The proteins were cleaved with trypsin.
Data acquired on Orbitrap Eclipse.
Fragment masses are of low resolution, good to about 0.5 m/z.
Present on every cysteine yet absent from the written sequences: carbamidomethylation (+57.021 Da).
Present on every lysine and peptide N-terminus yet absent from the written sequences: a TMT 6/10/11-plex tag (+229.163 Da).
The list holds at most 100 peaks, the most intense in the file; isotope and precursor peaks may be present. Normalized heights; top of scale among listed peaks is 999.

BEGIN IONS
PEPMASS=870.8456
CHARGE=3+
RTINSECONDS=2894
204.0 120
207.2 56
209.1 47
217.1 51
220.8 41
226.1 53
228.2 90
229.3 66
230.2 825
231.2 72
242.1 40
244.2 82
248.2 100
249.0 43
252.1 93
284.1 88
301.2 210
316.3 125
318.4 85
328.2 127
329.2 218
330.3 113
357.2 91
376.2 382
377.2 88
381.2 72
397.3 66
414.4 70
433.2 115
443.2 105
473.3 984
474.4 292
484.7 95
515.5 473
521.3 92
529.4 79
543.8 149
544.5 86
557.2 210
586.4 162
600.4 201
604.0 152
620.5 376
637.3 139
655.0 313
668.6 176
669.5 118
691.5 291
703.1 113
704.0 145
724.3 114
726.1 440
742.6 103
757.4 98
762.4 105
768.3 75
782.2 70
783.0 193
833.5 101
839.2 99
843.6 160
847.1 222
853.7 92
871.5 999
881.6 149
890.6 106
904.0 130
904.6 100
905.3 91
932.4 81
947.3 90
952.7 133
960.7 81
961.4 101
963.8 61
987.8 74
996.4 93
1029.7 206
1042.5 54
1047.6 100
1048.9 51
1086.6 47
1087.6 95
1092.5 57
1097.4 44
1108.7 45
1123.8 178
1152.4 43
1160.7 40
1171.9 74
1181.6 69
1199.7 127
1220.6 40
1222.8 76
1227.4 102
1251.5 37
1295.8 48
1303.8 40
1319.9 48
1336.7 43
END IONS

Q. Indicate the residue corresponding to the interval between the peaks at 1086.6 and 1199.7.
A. The distance between the peaks is 113.1, which fits the residue mass of leucine or isoleucine (L/I), 113.1.

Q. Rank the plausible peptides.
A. VIDKDGIHNLENIAFPK
Match confidence: 99%

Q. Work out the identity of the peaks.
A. a1 301.2, b1 329.2, y1 376.2, y1 isotope 377.2, a2 414.4, y2 473.3, y2 isotope 474.4, b5++ 515.5, a3 529.4, b6++ 543.8, b3 557.2, b7++ 600.4, y3 620.5, y4 691.5, b9++ 726.1, b11++ 847.1, b12++ 904.0, b13++ 960.7, b14++ 996.4, b5 1029.7, y7 1047.6, b6 1086.6, y8 1160.7, b7 1199.7, b8-NH3 1319.9, b8 1336.7

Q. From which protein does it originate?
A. Proteasome subunit beta type-2 (Psmb2, Q9R1P3), residues 182 to 198.

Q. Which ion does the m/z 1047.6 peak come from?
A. Peak at m/z 1047.6, assigned y7: the last 7 residues (ENIAFPK), charge 1+.

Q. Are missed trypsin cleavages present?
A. 1, on the C-terminal side of K4.